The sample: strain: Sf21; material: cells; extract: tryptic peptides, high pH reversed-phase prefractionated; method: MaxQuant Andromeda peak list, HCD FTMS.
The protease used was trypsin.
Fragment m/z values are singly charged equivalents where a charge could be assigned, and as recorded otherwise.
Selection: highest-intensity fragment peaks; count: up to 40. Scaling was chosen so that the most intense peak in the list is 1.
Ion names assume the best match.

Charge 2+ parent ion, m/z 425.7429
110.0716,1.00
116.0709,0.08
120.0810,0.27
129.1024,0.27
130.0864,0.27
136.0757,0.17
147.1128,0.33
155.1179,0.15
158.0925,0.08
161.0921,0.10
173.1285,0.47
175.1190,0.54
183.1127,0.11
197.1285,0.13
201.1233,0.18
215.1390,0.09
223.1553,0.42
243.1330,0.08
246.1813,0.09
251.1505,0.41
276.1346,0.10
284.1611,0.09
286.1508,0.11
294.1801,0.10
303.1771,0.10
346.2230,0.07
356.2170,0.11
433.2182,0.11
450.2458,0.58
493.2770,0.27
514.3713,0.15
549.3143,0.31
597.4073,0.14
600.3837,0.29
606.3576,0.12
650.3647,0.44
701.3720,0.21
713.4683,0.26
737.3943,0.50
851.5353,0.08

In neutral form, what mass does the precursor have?
First m/z − 1.00728, then × 2: 849.471 Da.

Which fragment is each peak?
175.1190 y1, 303.1771 y2, 450.2458 y3, 549.3143 y4, 650.3647 y5, 737.3943 y6, 201.1233 b2, 158.0925 y1-NH3, 286.1508 y2-NH3, 433.2182 y3-NH3, 183.1127 b2-H2O, 284.1611 b3-H2O, 173.1285 a2, 276.1346 int. FQ, 120.0810 imm F

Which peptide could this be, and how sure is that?
LSTVFQR
Certainty: near certain

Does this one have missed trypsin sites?
Missed sites: 0.

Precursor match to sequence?
That is an error of +0.5 ppm, since the calculated m/z is 425.7427.

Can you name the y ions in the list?
y1, y2, y3, y4, y5 and y6.